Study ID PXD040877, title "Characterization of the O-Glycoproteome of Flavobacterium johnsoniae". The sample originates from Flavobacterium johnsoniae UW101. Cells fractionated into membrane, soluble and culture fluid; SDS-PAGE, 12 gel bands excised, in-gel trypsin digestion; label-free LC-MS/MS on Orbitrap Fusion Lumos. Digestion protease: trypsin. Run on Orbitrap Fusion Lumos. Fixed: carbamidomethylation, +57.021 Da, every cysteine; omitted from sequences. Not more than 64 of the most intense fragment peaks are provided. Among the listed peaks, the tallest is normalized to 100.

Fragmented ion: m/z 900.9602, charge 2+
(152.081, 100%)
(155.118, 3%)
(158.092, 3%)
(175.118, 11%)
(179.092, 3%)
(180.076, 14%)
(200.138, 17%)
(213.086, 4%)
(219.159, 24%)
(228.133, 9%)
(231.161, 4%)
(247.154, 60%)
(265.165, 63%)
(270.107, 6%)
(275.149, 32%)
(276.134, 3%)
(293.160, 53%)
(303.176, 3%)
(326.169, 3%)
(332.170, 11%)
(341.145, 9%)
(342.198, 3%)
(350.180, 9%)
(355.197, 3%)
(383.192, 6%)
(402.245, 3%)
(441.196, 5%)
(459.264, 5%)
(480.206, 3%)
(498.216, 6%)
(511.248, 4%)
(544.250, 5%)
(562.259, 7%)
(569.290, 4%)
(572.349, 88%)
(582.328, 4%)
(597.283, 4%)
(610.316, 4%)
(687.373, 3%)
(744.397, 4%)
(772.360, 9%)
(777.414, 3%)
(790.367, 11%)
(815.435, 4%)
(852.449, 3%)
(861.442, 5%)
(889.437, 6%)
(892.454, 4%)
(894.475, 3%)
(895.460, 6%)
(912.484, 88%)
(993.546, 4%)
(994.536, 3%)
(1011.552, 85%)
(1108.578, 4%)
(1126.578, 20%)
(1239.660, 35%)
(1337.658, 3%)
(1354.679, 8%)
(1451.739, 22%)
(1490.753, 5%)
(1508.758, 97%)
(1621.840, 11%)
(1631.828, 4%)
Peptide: (ac)-HIGPDLDVPAGDIGVGAR
Match confidence: fairly high
Could also be: none in contention
Share of listed intensity explained: 85%
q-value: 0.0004
Protein: Glutamate dehydrogenase (Fjoh_0708, A5FM33)
Species: Flavobacterium johnsoniae
Measured neutral mass: 1799.906 Da
Explained peaks: 152.081 a1, 1508.758 y16, 572.349 y6, 912.484 y10, 1011.552 y11, 265.165 a2, 293.160 b2, 1239.660 y13, 275.149 b2-H2O, 1451.739 y15, 1126.578 y12, 180.076 b1, 175.118 y1, 790.367 b7, 1621.840 y17, 332.170 b3-H2O, 341.145 internal PAGD, 772.360 b7-H2O, 228.133 internal VGA, 350.180 b3, 1354.679 y14, 562.259 b5, 889.437 b8, 383.192 internal IGPD, 270.107 internal GPD, 895.460 y10-NH3, 459.264 y5, 861.442 a8, 544.250 b5-H2O, 1490.753 y16-H2O, 441.196 internal PDLD, 744.397 y8, 815.435 y9, 213.086 internal PD, 892.454 precursor-NH3^2+, 511.248 internal PAGDIG, 1108.578 y12-H2O, 993.546 y11-H2O, 894.475 y10-H2O, 326.169 internal PDL, 303.176 y3, 1337.658 y14-NH3, 158.092 y1-NH3, 687.373 y7, 402.245 y4